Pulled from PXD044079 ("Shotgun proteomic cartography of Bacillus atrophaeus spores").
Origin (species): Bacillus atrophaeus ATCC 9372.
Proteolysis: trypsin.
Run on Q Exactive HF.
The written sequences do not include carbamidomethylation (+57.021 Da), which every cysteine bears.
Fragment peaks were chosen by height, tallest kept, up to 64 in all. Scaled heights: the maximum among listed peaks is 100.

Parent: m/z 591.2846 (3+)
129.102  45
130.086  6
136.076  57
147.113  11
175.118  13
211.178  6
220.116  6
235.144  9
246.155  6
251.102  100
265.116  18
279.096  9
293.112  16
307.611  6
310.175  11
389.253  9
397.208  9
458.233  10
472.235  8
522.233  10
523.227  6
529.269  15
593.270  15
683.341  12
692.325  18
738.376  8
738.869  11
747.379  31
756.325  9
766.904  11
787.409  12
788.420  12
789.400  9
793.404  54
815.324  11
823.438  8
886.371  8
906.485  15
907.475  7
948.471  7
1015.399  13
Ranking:
#1 DYEENSKIPEKEYK (confidence 90%)
Modifications: none
Calculated mass: 1770.8312 Da
Mass error: +0.4 ppm
Matched intensity: 62%
Bonds covered: 6 of 13
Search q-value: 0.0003
Taxon: Bacillus atrophaeus
Stretches of unproven order: D1-Y2, E3-K7, P9-K11
Ion assignments: {"147.11": "y1", "310.18": "y2", "220.12": "y3²⁺", "793.40": "y6", "397.21": "y6²⁺", "906.49": "y7", "747.38": "y12²⁺", "279.10": "b2", "129.10": "y1-H2O", "130.09": "y1-NH3", "738.38": "y12-H2O²⁺", "738.87": "y12-NH3²⁺", "251.10": "a2", "265.12": "int(YE-CO)", "293.11": "int(YE)", "136.08": "Y immonium"}